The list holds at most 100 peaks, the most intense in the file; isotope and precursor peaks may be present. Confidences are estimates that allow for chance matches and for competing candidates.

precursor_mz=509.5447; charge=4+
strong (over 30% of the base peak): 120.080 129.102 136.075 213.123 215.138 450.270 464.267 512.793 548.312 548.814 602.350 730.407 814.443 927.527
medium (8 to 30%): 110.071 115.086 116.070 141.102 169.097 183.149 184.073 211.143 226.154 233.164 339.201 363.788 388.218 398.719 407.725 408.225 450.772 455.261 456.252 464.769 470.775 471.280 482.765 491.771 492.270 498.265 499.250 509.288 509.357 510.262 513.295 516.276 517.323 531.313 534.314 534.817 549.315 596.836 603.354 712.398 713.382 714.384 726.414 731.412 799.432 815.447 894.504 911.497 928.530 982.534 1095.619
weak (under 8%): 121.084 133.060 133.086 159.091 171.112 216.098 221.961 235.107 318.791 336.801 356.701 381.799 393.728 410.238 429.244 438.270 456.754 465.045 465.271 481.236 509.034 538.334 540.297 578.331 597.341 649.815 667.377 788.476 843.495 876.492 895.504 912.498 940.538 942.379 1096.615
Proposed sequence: KPKDPTFIPAPIQAKTSPV (almost certain, 99%)
Mods: none; Chemical formula: C95H155N23O26; Theoretical neutral mass: 2034.1514 Da; Precursor error: -0.8 ppm; Matched intensity: 60%; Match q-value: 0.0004; Source protein: Angiotensinogen (AGT, P01019); Organism: Homo sapiens; Residues the ladder does not order: K1-P2, K3-T6, K15-S17, P18-V19
Ion assignments: {"120.080": "F immonium", "548.312": "b10^2", "548.814": "b10^2 iso1", "927.527": "b8", "215.138": "y2", "464.267": "b8^2", "814.443": "b7", "512.793": "b9^2", "602.350": "y6", "730.407": "y7", "713.382": "y7-17", "183.149": "internal-IP-28", "169.097": "internal-PA", "464.769": "b8^2 iso1", "928.530": "b8 iso1", "141.102": "internal-PA-28", "226.154": "b2", "407.725": "b7^2", "513.295": "b9^2 iso1", "549.315": "b10^2 iso2", "815.447": "b7 iso1", "712.398": "y7-18", "603.354": "y6 iso1", "531.313": "y5", "1095.619": "b10", "731.412": "y7 iso1", "211.143": "internal-IP", "470.775": "y9^2", "388.218": "internal-AKTS", "339.201": "internal-PIQ", "398.719": "b7-18^2", "726.414": "y14-18^2", "596.836": "b11^2", "714.384": "y7-17 iso1", "408.225": "b7^2 iso1", "455.261": "b8-18^2", "471.280": "y9^2 iso1", "667.377": "b6", "356.701": "y7-18^2", "429.244": "internal-QAKT", "597.341": "b11^2 iso1", "1096.615": "b10 iso1", "578.331": "internal-PAPIQA", "843.495": "y8", "465.271": "b8^2 iso2", "121.084": "F immonium iso1", "940.538": "y9", "410.238": "internal-APIQ", "538.334": "internal-PIQAK"}

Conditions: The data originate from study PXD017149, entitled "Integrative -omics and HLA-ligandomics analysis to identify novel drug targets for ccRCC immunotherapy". In terms of species, the sample is from Homo sapiens. Conditions of this sample: material: tumor tissue; clinical group: clear cell renal cell carcinoma; extract: HLA class II peptides (Tü39 and L243 immunoprecipitation). Protease treatment was omitted before the peptides were measured. Precursors were fragmented using HCD; instrument: LTQ Orbitrap.